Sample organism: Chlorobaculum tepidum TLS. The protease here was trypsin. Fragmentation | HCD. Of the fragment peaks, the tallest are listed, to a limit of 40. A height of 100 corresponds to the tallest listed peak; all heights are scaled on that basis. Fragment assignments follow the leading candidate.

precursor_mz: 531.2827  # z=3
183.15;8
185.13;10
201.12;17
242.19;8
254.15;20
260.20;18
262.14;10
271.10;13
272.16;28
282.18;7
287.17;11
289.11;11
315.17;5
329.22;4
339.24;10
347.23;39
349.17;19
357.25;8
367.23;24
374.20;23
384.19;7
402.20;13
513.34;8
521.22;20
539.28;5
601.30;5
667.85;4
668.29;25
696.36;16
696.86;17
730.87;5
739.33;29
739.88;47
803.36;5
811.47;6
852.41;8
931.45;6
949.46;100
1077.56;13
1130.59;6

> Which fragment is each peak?
y2 +DK	262.14
y3 +S	349.17
y5 +GD	521.22
y6 +F	668.29
y7 +A	739.33
y8 +I	852.41
y9 +P	949.46
y10 +K	1077.56
y10^2+	539.28
y13^2+ +SGL	667.85
y14^2+ +G	696.36
y15^2+ +S	739.88
b2 +IS	201.12
b5 +GSG	402.20
y9-H2O	931.45
y15-H2O^2+	730.87
b5-H2O	384.19
a5	374.20
internal IA	185.13
internal LK	242.19
internal PIA	282.18
internal SGSG	289.11
internal GSGL	315.17
internal LKP	339.24
internal PIAFGD	601.30
y14^2+ isotope	696.86

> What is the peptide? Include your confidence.
ISGSGLKPIAFGDSDK
Probability correct: 0.99

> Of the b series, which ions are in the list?
b2 and b5.

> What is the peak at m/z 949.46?
m/z 949.46 is identified as y9, representing the last 9 residues (PIAFGDSDK), charge 1+.

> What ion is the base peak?
m/z 949.46, ion y9, the last 9 residues (PIAFGDSDK), charge 1+.